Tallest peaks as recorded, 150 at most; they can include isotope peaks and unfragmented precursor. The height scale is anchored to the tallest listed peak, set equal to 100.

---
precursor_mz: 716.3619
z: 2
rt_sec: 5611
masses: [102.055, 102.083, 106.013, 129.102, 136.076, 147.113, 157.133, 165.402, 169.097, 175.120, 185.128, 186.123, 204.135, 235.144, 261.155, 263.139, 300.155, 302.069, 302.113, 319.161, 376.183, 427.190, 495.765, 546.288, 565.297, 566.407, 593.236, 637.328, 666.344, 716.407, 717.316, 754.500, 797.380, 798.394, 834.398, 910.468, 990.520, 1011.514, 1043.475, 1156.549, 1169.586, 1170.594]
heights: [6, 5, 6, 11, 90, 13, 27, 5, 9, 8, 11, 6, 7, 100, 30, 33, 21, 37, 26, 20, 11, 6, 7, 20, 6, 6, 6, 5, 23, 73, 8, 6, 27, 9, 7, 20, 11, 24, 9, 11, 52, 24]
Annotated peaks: 147.113 is y1; 204.135 is y2; 319.161 is y3; 565.297 is y5; 666.344 is y6; 797.380 is y7; 910.468 is y8; 1011.514 is y9; 1169.586 is y11; 263.139 is b2; 129.102 is y1-18; 186.123 is y2-18; 235.144 is a2; 136.076 is Y immonium; 1170.594 is y11 M+1
Top candidate: VYGTTIMTFVDGK (prob. 99%)
Precursor mass error: -1.6 ppm; Explained intensity: 54%; Bonds covered: 9 of 12

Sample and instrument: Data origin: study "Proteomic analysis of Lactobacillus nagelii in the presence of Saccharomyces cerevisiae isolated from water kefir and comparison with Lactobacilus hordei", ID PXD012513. Sample details: organism: Liquorilactobacillus hordei; strain: TMW 1.1822; material: whole culture cells; treatment: none (single culture); time: 10 hour; medium: water kefir medium. Digestion protease: trypsin. The mass spectrometer used was Q Exactive HF, with HCD as the fragmentation method.